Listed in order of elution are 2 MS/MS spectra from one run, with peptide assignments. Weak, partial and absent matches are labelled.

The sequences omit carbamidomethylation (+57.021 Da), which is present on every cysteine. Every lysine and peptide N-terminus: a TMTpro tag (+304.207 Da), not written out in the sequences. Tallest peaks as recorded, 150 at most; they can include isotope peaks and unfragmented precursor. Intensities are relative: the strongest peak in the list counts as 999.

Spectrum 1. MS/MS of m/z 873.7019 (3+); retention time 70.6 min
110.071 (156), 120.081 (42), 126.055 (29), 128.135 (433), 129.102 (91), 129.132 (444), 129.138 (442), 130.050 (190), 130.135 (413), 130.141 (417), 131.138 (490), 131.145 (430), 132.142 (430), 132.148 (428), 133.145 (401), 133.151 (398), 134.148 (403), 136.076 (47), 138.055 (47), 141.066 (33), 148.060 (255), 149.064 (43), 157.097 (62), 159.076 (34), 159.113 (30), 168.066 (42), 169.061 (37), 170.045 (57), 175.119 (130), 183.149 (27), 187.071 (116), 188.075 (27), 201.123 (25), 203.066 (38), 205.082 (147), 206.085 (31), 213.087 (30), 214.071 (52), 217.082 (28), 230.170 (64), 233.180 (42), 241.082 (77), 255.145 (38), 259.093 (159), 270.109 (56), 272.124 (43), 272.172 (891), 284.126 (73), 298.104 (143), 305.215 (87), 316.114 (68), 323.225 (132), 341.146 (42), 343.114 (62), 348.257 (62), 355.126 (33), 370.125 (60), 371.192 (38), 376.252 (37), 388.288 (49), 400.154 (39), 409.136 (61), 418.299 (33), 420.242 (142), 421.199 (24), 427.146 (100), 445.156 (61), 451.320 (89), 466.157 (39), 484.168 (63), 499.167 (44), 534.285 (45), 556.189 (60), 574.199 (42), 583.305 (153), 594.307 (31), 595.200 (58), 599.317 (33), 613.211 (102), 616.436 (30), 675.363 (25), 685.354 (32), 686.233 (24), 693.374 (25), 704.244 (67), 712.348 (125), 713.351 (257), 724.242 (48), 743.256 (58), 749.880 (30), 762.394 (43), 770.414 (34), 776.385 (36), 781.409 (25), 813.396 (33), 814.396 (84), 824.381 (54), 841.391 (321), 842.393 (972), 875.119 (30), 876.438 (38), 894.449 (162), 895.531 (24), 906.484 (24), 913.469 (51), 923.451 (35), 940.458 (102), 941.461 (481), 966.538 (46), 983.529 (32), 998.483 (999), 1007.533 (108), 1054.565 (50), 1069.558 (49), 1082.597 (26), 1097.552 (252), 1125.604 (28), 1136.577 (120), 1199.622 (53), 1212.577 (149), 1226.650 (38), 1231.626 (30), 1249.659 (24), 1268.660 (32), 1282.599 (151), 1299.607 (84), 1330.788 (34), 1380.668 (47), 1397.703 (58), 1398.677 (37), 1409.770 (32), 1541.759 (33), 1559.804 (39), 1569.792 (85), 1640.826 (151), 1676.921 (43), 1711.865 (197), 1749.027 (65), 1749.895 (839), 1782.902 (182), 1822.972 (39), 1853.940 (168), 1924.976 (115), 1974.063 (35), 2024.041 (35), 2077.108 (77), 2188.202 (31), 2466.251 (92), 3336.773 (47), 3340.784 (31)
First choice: no confident match
Neutral mass: 2618.084 Da

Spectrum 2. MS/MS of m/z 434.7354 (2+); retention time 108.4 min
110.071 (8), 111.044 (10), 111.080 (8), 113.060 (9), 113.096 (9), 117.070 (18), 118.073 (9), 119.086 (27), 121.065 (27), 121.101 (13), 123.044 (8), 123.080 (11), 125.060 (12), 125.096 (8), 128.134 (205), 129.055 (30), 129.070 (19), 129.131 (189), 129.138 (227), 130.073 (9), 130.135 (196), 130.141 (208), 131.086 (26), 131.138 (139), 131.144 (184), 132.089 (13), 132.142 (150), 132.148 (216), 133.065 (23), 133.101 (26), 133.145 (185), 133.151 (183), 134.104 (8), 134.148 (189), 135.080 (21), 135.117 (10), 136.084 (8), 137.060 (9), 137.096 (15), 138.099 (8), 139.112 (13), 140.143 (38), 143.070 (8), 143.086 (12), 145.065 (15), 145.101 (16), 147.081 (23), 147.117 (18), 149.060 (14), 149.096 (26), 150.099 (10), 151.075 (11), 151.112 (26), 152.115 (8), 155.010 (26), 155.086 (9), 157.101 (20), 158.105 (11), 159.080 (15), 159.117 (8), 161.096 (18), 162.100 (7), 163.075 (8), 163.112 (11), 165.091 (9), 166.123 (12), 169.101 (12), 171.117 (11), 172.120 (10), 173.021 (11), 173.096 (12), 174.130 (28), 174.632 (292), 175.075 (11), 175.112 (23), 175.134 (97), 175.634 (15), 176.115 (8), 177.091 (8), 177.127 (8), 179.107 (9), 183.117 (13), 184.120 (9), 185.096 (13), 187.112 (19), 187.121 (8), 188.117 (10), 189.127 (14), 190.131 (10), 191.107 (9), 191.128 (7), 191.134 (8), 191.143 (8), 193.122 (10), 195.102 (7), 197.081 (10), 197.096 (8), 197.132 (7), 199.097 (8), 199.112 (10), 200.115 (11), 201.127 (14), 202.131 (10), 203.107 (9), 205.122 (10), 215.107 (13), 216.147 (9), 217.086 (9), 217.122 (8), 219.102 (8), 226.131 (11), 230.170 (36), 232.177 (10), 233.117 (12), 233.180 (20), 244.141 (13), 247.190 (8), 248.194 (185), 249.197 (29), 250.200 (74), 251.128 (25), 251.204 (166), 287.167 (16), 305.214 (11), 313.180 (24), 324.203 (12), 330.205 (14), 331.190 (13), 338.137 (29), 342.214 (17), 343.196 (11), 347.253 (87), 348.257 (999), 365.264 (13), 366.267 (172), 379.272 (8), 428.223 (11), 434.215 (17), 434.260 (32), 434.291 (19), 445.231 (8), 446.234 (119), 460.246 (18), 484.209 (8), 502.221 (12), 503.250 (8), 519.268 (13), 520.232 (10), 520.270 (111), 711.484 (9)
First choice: unknown
Neutral mass: 867.456 Da

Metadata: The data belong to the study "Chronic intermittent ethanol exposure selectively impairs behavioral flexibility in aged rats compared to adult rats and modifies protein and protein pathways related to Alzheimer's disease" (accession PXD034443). This one is from Rattus norvegicus. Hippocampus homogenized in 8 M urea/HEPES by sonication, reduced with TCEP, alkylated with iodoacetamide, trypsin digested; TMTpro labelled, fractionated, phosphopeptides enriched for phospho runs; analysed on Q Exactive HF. Recorded for this sample: material: hippocampus; time: aged (70 weeks old at start); tmt mix: ethanol gavage and water gavage rats; fraction: 15. Proteins were cut into peptides with trypsin. Measurements were performed with Q Exactive HF as the instrument.